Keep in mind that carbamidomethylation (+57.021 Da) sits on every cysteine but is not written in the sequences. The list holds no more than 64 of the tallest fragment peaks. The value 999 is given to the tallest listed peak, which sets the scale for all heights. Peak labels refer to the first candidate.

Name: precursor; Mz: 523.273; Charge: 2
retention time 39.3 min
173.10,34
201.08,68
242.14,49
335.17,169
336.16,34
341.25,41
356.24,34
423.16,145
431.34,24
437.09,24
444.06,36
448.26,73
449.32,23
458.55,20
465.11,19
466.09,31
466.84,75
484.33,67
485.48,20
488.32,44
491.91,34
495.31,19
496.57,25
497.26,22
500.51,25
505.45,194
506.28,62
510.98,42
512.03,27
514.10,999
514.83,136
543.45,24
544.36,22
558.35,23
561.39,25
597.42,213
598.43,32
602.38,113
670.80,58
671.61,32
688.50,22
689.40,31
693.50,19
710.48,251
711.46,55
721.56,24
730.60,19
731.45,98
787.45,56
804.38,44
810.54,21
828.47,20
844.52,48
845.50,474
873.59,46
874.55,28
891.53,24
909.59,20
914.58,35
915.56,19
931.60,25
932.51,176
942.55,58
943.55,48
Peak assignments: p-H2O^2 (514.10); y7 (845.50); y8 (932.51); y7^2 (423.16); y5 (602.38); y6 (731.45); b2 (201.08); b7-NH3 (787.45); y2 (242.14); y4 (488.32); b7 (804.38); y3 (341.25); a2 (173.10); b8 (891.53); b5 (558.35); y7-NH3 (828.47)
Best hit: LSNENFVSK(+8.01)
Chance of being right: 0.99
Modified residues: a heavy SILAC label on K9
Theoretical neutral mass: 1044.5331 Da
Share of listed intensity explained: 50%
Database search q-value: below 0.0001
Source protein: Valine--tRNA ligase (valS, A6QHJ8)
Observed mass: 1044.531 Da

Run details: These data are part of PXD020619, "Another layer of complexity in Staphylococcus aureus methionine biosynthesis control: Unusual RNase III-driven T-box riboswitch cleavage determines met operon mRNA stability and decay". The sample is from Staphylococcus aureus subsp. aureus str. Newman. The protease here was trypsin. Tandem mass spectra were obtained by CID. The fragment scans are low resolution (about ±0.5 m/z).